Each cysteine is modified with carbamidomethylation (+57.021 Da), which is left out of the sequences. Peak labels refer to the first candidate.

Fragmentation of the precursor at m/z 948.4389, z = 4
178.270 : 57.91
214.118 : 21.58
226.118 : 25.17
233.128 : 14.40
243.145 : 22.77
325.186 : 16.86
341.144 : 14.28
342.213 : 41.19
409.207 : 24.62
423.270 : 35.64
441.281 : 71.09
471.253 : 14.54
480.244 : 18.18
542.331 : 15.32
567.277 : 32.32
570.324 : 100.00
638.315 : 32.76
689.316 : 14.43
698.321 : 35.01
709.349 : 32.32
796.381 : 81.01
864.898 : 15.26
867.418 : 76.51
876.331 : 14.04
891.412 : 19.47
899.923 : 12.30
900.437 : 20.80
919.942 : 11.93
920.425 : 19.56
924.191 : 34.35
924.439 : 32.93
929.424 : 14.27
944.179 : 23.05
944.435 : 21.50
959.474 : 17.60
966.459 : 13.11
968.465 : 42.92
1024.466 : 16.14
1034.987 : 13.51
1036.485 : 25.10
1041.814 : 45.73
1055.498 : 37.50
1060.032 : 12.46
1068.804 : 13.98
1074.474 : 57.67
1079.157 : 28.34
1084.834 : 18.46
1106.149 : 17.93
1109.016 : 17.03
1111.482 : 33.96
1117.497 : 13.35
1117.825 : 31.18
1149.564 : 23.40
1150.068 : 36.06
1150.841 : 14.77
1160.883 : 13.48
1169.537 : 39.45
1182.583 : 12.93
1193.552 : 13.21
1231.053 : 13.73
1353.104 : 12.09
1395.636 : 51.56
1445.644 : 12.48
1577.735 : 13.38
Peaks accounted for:
ion	m/z
b2+	214.118
int. NK	243.145
b3-NH3+	325.186
int. PEN	341.144
b3+	342.213
y3+	409.207
b4-H2O+	423.270
b4+	441.281
int. NKVE	471.253
y4+	480.244
a5+	542.331
y5+	567.277
b5+	570.324
y6+	638.315
y14-H2O++	689.316
y14++	698.321
y7+	709.349
y8+	796.381
y9+	867.418
precursor-NH3++++	944.179
precursor-NH3++++ iso1	944.435
b8+	959.474
y18++	966.459
y10+	968.465
y11+	1055.498
y21-H3PO4++	1060.032
y29+++	1074.474
y21++	1109.016
y30+++	1117.497
y30+++ iso1	1117.825
b20-H3PO4++	1149.564
b20-H3PO4++ iso1	1150.068
y12+	1169.537
y23++	1231.053
y14+	1395.636
b12+	1445.644
y16-H3PO4+	1577.735
Top hit: VNKVEPYEQNEDEGLDKKS[Phospho]LPENSTASAASAFDK
Estimated probability: 99%
Close rivals: none in contention
Mods: phosphorylation on S19
Theoretical neutral mass: 3789.7258 Da
Explained intensity: 67%
Cleavages seen: 20 of 33
Observed mass: 3789.726 Da
Order taken from the database: V1-N2, P6-E8, Q9-E11, G14-D16, K17-L20, P21-E22, F32-K34

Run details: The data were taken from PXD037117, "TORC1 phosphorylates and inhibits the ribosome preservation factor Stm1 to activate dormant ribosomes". The study's record names Saccharomyces cerevisiae and Homo sapiens. The sample: extract: phosphopeptides (Fe(III)-IMAC enrichment). Mass spectrometer used: Orbitrap Fusion Lumos.